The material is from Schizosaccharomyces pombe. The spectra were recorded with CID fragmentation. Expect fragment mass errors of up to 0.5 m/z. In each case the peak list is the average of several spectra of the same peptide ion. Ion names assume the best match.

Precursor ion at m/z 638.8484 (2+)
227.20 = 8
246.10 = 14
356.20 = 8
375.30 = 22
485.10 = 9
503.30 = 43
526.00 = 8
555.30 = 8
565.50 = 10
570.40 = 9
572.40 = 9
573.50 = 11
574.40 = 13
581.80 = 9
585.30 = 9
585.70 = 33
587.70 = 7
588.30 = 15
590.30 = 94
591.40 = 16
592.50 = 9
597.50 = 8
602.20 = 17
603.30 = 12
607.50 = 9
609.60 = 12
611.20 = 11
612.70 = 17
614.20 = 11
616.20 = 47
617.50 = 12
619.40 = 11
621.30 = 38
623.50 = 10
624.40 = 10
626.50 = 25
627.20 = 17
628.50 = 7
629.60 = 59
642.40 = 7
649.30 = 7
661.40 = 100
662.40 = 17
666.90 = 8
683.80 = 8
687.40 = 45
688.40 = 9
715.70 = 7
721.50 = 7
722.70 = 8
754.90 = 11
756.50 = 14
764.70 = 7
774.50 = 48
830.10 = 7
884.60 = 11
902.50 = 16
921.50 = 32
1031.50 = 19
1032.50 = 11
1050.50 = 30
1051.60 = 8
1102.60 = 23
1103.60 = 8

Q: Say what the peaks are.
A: b2 (227.20), y2 (246.10), b3 (356.20), y3 (375.30), y4 or b4 (503.30), y9²⁺ (526.00), y5 (590.30), y5 13C (591.40), precursor-H2O²⁺ (629.60), y6 (661.40), y6 13C (662.40), b6 (687.40), b6 13C (688.40), b7-H2O or y7-H2O (756.50), y7 or b7 (774.50), b8-H2O (884.60), b8 (902.50), y8 (921.50), b9 (1031.50), y9 (1050.50), y9 13C (1051.60), b10 (1102.60), b10 13C (1103.60)

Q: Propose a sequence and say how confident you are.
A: {"LLEFLASQEAR": "99%"}

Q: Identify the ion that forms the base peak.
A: For m/z 661.40, the assignment is y6: the last 6 residues (ASQEAR), charge 1+.

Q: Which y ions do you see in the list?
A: y2, y3, y5, y6, y8 and y9.